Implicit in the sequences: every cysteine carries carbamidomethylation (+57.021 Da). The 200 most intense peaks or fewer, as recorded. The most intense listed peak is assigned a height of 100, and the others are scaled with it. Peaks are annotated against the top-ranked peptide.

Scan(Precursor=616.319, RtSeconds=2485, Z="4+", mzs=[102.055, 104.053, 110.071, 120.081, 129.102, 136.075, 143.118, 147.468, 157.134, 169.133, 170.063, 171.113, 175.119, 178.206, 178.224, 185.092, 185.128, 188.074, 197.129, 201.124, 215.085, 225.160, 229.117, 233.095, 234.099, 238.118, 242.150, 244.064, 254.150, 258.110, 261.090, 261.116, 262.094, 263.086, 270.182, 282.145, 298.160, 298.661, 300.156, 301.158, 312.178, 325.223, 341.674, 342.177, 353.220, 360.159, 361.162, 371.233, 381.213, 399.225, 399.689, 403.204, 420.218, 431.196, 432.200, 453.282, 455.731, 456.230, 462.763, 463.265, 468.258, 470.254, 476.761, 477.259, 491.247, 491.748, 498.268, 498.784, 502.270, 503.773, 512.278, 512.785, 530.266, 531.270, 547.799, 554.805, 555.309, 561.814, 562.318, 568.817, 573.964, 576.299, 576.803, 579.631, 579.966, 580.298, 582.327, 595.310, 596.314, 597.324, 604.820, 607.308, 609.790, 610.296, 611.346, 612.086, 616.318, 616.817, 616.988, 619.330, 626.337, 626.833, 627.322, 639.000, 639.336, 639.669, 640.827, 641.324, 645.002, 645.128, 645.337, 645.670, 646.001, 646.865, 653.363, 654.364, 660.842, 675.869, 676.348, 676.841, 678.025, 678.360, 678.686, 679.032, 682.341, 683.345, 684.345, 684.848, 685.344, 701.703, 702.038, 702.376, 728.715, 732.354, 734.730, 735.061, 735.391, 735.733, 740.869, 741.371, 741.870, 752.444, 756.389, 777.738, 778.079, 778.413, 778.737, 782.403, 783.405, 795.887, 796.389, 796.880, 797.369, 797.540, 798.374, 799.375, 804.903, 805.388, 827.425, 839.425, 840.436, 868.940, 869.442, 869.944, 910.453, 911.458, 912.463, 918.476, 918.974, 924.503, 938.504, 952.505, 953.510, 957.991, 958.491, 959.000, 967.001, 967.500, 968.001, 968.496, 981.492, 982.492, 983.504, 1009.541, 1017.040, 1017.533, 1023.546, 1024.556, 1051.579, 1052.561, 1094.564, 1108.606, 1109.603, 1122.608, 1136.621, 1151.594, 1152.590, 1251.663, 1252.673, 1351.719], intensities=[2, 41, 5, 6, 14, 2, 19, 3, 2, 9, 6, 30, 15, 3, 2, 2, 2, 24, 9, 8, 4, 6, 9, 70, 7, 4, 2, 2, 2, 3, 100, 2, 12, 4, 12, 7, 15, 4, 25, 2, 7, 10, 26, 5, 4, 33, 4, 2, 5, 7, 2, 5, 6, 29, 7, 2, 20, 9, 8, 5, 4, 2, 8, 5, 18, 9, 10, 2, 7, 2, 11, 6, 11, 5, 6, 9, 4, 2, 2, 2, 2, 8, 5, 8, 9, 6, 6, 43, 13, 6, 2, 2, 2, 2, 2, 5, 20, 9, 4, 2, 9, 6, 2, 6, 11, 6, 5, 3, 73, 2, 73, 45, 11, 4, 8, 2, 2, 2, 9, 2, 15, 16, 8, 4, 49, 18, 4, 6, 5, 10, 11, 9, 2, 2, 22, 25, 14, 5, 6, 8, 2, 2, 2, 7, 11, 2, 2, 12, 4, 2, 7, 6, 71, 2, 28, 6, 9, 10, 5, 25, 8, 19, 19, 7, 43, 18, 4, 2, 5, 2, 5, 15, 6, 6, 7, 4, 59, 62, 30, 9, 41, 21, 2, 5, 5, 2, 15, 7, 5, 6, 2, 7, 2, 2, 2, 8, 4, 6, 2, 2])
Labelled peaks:
  261.09 b2
  645.34 y17^3 isotope
  645.00 y17^3
  797.37 y6
  233.10 a2
  967.50 y17^2 isotope
  967.00 y17^2
  682.34 y5
  645.67 y17^3 2nd isotope
  595.31 y4
  910.45 y7
  104.05 imm M
  981.49 y8
  360.16 b3
  968.00 y17^2 2nd isotope
  171.11 int(VA)
  431.20 b4
  798.37 y6 isotope
  341.67 y5^2
  735.06 y20^3 isotope
  300.16 int(EVA)
  734.73 y20^3
  982.49 y8 isotope
  616.32 p^4
  455.73 y7^2
  868.94 y15^2
  869.44 y15^2 isotope
  143.12 int(VA-28)
  491.25 y8^2
  683.35 y5 isotope
  911.46 y7 isotope
  678.36 y18^3 isotope
  298.16 y4^2
  678.03 y18^3
  175.12 y1
  735.39 y20^3 2nd isotope
  596.31 y4 isotope
  270.18 int(VAV)
  262.09 b2 isotope
  530.27 b5
  702.04 y19^3 isotope
  646.00 y17^3 3rd isotope
  778.08 y21^3 isotope
  325.22 int(PVK)
  701.70 y19^3
  804.90 y14^2
  229.12 int(EV)
  491.75 y8^2 isotope
  456.23 y7^2 isotope
  197.13 int(VP)
  579.97 y15^3 isotope
  968.50 y17^2 3rd isotope
  676.35 y12^2
  169.13 int(VP-28)
  702.38 y19^3 2nd isotope
  1151.59 y10
  741.37 y13^2 isotope
  201.12 int(EV-28)
  579.63 y15^3
  678.69 y18^3 2nd isotope
  576.30 y10^2
  653.36 int(PVKQEA)
  234.10 a2 isotope
  502.27 a5
  312.18 y2
  777.74 y21^3
  432.20 b4 isotope
  399.23 int(EVAV)
  796.39 y14-17^2
  282.15 int(EVA-18)
  869.94 y15^2 2nd isotope
  958.49 y17-18^2 isotope
  582.33 int(PVKQE)
  547.80 y9^2
  597.32 y4 2nd isotope
  796.88 y14-17^2 isotope
  799.38 y6 2nd isotope
  740.87 y13^2
  684.85 b13^2
  580.30 y15^3 2nd isotope
  957.99 y17-18^2
  735.73 y20^3 3rd isotope
  685.34 b13^2 isotope
  576.80 y10^2 isotope
  110.07 imm H
  342.18 y5^2 isotope
  403.20 a4
  640.83 y11^2
  531.27 b5 isotope
  1152.59 y10 isotope
  361.16 b3 isotope
  298.66 y4^2 isotope
  959.00 y17-18^2 2nd isotope
  912.46 y7 2nd isotope
  684.35 y5 2nd isotope
  679.03 y18^3 3rd isotope
  641.32 y11^2 isotope
  258.11 int(QE)
  185.13 int(LA)
  627.32 b6
  242.15 int(GLA)
  102.06 imm E
  301.16 int(EVA) isotope
  983.50 y8 2nd isotope
  778.74 y21^3 3rd isotope
  453.28 int(PVKQ)
  1094.56 y9
  654.36 int(PVKQEA) isotope
  918.48 y16^2
  795.89 y14-18^2
  676.84 y12^2 isotope
  157.13 int(LA-28)
  778.41 y21^3 2nd isotope
  185.09 int(SP)
  741.87 y13^2 2nd isotope
Rank 1: MEVAVPVKQEAEGLALDSPWHR
Conf.: 99%
Lower-ranked matches: n/a
Modifications: none | Calculated mass: 2461.2424 Da | Residues the ladder does not order: P19-W20

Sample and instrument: Sample details: run type: standard; material: synthetic tryptic peptide pool. The peptide ions were fragmented by HCD; the mass spectrometer was Orbitrap Fusion ETD. The peptides are synthetic standards.